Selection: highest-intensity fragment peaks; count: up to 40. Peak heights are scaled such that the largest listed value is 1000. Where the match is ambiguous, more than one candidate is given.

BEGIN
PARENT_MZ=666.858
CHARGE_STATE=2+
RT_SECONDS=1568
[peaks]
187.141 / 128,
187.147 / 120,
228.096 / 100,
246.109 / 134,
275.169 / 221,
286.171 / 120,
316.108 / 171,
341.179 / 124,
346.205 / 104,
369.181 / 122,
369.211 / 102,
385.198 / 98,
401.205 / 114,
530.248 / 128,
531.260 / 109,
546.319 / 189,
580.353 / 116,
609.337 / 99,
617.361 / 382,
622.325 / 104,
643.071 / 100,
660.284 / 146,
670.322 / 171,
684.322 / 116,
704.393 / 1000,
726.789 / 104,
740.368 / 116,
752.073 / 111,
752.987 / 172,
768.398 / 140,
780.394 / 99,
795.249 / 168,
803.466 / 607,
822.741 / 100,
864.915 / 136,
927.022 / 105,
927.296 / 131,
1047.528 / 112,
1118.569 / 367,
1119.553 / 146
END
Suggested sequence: TLADEVSASLAKQ (confidence 99%)
Modifications: none | Theoretical neutral mass: 1331.6933 Da | Matched intensity: 53% | Cleavages seen: 9 of 12 | From protein: Microtubule-associated protein tau (Mapt, P10637) | Protein positions: 719-731 | Measured neutral mass: 1331.701 Da
Peak labels:
704.393 y7
803.466 y8
617.361 y6
1118.569 y11
275.169 y2
546.319 y5
246.109 int SAS
530.248 b5
187.147 a2
286.171 b3
401.205 b4
1047.528 y10
346.205 y3
228.096 int SAS-H2O

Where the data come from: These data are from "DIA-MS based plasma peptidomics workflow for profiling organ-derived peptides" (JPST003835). Organism: Mus musculus. Recorded for this sample: material: kidney; extract: endogenous peptide extract. Undigested sample; no protease applied. Note that the instrument was timsTOF HT.